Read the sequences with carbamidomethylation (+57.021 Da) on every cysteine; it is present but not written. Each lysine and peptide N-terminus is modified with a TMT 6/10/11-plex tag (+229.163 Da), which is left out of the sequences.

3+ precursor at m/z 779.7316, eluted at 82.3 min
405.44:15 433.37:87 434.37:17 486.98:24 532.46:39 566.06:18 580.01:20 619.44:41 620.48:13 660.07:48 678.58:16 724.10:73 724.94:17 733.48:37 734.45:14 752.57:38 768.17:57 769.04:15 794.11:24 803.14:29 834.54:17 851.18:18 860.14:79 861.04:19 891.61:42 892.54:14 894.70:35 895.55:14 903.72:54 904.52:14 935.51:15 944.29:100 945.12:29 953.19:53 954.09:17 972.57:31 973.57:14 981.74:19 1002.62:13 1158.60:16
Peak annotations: 433.37: y2, 532.46: y3, 619.44: y4, 733.48: y5, 834.54: y6, 891.61: y7, 405.44: b6++, 972.57: b7, 486.98: b7++, 1158.60: b8, 580.01: b8++, 660.07: b9++, 724.10: b10++, 752.57: b11++, 803.14: b12++, 860.14: b13++, 903.72: b14++, 953.19: b15++, 981.74: b16++, 1002.62: y8-NH3, 794.11: b12-H2O++, 851.18: b13-H2O++, 894.70: b14-H2O++, 434.37: y2 M+1, 620.48: y4 M+1, 734.45: y5 M+1, 892.54: y7 M+1, 973.57: b7 M+1
Shortlist:
* VQHSGAYWCQGTNSVGK - 0.99
Formula: C96[13C]8H159N27[15N]2O30S | Matched intensity: 74% | Bond coverage: 11 of 16 | Source protein: B-cell receptor CD22 (CD22, P20273) | Order not shown by the fragments: V1-A6

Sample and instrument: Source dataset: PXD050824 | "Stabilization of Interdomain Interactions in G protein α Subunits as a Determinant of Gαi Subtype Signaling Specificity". The specimen is from Homo sapiens. Digestion of the proteins employed trypsin. MS2 spectra: CID, acquired on Orbitrap Fusion. Fragment m/z values are accurate only to about 0.5.